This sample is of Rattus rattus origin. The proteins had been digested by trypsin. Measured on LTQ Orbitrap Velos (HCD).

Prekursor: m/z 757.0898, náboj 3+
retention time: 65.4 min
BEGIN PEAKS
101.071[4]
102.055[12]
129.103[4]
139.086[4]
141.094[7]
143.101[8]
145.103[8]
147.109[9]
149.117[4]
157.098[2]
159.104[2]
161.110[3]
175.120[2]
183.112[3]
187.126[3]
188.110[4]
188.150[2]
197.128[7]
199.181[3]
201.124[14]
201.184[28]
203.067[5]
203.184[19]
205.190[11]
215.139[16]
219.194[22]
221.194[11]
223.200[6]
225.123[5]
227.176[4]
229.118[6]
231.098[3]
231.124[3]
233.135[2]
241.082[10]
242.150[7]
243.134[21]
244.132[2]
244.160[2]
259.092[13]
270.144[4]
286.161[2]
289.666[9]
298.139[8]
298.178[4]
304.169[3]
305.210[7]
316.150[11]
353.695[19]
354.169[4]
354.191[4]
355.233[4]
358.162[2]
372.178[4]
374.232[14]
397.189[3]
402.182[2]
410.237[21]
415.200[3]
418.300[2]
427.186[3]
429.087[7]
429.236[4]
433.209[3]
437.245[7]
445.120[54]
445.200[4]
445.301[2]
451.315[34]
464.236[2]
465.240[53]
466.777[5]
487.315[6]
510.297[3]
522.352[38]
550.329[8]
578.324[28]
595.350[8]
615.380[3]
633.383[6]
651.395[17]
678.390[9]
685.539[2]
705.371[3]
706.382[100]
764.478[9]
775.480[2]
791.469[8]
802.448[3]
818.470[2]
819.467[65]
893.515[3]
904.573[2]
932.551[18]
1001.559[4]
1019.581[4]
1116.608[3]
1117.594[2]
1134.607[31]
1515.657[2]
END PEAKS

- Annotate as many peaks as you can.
  706.382 [b3] | 819.467 [b4] | 465.240 [b1] | 522.352 [y2] | 451.315 [y1] | 1134.607 [b7] | 578.324 [b2] | 243.134 [int LE] | 932.551 [b5] | 651.395 [y3] | 215.139 [int LE-CO] | 201.124 [int LS] | 374.232 [y4-NH3++] | 259.092 [int EE] | 102.055 [E immonium] | 316.150 [int LSD] | 241.082 [int EE-H2O] | 678.390 [a3] | 764.478 [y4] | 791.469 [a4] | 298.139 [int LSD-H2O] | 550.329 [a2] | 437.245 [a1] | 242.150 [int LQ] | 305.210 [intact tag] | 633.383 [y3-H2O] | 229.118 [int DL] | 225.123 [int LE-H2O] | 203.067 [int SD] | 227.176 [int LL] | 1019.581 [b6] | 372.178 [int LEE] | 354.169 [int LEE-H2O] | 355.233 [int LQL] | 429.236 [int LLSD] | 101.071 [Q immonium] | 893.515 [y5] | 231.098 [int EE-CO] | 199.181 [int LL-CO] | 183.112 [int LS-H2O] | 358.162 [int DLE] | 244.132 [int LE 13C]

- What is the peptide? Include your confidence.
    [iTRAQ8plex]-C[Carbamidomethyl]LQLLSDLEELEAK[iTRAQ8plex] (confidence 0.99)

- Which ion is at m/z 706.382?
  The signal at m/z 706.382 corresponds to b3, namely the first 3 residues (CLQ), charge 1+.